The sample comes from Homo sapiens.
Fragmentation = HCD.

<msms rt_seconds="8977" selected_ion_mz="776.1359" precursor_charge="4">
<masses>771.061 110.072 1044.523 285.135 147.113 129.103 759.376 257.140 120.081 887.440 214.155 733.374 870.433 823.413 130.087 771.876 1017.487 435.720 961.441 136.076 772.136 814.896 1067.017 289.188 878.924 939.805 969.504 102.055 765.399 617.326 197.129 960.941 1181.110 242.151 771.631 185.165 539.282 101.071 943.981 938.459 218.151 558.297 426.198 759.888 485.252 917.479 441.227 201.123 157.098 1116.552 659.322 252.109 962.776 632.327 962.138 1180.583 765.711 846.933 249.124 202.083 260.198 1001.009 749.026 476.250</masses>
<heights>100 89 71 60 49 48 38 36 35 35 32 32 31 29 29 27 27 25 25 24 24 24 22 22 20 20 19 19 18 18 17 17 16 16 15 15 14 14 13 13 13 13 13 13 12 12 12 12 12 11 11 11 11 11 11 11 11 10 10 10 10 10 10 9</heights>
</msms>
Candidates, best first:
1. HFGVEATGEESSIRQYELVVHTDIDAAK - 0.90
Modifications: none
Calculated monoisotopic mass: 3100.5102 Da
Protein match: NADPH--cytochrome P450 reductase (POR, P16435)
Measured neutral mass: 3100.514 Da
Order taken from the database: H1-F2, G3-V4, E5-T7, G8-Q15, Y16-E17, D23-D25
Labelled peaks:
m/z 101.071: imm Q
m/z 102.055: imm E
m/z 110.072: imm H
m/z 120.081: imm F
m/z 129.103: y1-H2O
m/z 130.087: y1-NH3
m/z 136.076: imm Y
m/z 147.113: y1
m/z 157.098: GV internal
m/z 201.123: y2-NH3
m/z 218.151: y2
m/z 257.140: a2
m/z 285.135: b2
m/z 289.188: y3
m/z 435.720: y8^2
m/z 441.227: b4
m/z 476.250: y9-H2O^2
m/z 485.252: y9^2
m/z 632.327: y6
m/z 733.374: y7
m/z 771.631: precursor-H2O^4
m/z 771.876: precursor-NH3^4
m/z 814.896: b15^2
m/z 870.433: y8
m/z 938.459: b25^3
m/z 939.805: y26^3
m/z 960.941: b17^2
m/z 961.441: b17^2 iso1
m/z 962.138: b26^3
m/z 969.504: y9
m/z 1017.487: b18^2
m/z 1067.017: b19^2
m/z 1116.552: b20^2
m/z 1180.583: y21^2